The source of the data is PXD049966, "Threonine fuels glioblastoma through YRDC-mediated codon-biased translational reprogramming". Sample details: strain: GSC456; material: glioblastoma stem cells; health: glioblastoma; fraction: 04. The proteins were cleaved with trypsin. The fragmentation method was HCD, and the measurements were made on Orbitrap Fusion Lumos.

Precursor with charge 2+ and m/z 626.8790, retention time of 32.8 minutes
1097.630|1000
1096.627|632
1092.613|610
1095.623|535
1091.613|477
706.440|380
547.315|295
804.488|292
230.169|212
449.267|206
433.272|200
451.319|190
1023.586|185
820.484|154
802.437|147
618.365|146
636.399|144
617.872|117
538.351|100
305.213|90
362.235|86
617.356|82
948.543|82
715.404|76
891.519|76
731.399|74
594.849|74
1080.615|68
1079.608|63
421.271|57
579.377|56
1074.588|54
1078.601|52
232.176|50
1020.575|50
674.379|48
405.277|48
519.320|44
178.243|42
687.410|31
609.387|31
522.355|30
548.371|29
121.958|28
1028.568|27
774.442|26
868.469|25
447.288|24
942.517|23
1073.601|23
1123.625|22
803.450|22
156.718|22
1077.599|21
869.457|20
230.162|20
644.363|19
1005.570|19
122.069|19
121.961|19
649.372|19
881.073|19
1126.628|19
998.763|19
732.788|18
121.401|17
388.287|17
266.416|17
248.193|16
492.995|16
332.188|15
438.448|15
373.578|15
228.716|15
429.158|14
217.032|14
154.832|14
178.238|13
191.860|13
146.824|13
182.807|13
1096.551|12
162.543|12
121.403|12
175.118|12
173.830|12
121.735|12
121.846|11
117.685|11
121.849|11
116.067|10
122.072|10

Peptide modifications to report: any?
Yes, as follows: a TMTpro tag on the N-terminus and a TMTpro tag on K8.

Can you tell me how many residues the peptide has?
Residues: 8.

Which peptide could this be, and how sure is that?
[TMTpro]-GSPAGGAK[TMTpro]
Posterior probability: 0.99

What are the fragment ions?
804.488 -> y6+, 449.267 -> b2+, 451.319 -> y1+, 802.437 -> b7+, 618.365 -> precursor-NH3++, 636.399 -> y4+, 617.872 -> precursor-H2O++, 305.213 -> whole tag, 362.235 -> b1+, 617.356 -> b4+, 891.519 -> y7+, 731.399 -> b6+, 421.271 -> a2+, 579.377 -> y3+, 674.379 -> b5+, 522.355 -> y2+, 774.442 -> a7+

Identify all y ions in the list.
y1, y2, y3, y4, y6 and y7.

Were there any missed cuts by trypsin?
Zero.

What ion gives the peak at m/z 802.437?
The ion at m/z 802.437 is b7+, corresponding to the first 7 residues (GSPAGGA), charge 1+.

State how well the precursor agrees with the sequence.
Using the theoretical m/z of 626.8789, one obtains an error of +0.2 ppm.